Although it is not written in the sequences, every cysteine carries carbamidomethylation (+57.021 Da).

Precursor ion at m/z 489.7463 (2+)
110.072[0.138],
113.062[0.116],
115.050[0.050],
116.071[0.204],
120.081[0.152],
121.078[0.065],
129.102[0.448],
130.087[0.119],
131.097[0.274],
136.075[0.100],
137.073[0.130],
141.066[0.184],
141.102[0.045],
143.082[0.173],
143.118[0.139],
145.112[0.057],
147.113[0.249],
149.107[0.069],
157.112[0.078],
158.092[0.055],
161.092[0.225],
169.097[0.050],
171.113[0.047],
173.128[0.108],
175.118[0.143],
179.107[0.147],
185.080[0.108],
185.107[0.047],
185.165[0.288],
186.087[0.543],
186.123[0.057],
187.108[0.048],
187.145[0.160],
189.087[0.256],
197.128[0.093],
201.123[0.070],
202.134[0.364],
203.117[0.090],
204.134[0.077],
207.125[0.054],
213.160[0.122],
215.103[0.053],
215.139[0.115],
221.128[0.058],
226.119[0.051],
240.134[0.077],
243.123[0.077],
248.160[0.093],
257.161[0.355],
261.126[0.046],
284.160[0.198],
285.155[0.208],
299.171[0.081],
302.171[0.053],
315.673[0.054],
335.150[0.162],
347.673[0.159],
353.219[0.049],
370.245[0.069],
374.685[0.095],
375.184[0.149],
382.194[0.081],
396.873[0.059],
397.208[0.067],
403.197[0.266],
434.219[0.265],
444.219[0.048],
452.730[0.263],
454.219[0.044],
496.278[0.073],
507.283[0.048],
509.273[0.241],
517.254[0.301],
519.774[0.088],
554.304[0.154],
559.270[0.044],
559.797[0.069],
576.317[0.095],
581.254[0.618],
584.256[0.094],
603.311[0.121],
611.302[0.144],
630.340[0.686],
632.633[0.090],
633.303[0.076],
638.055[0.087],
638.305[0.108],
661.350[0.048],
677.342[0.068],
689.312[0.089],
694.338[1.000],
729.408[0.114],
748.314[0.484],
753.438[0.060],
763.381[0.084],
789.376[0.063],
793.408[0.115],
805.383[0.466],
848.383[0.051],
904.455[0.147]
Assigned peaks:
mz,ion
115.050,b2
157.112,y1-18
158.092,a3
175.118,y1
186.087,b3
257.161,a4
285.155,b4
315.673,y5-64^2+
335.150,y2
347.673,y5^2+
397.208,y6^2+
434.219,y3
517.254,y4-64
581.254,y4
630.340,y5-64
694.338,y5
729.408,y6-64
793.408,y6
Ranking:
- GGAVLM[Oxidation]VCR, probability 99%
Modified residues: oxidation on M6
Elemental formula: C39H71N13O12S2
Intensity explained: 33%
Backbone bonds with an ion: 7 of 8

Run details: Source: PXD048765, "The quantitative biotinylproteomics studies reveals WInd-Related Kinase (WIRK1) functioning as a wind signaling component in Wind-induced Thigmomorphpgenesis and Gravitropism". The sample was taken from Arabidopsis thaliana. Instrument of acquisition: Orbitrap Fusion Lumos.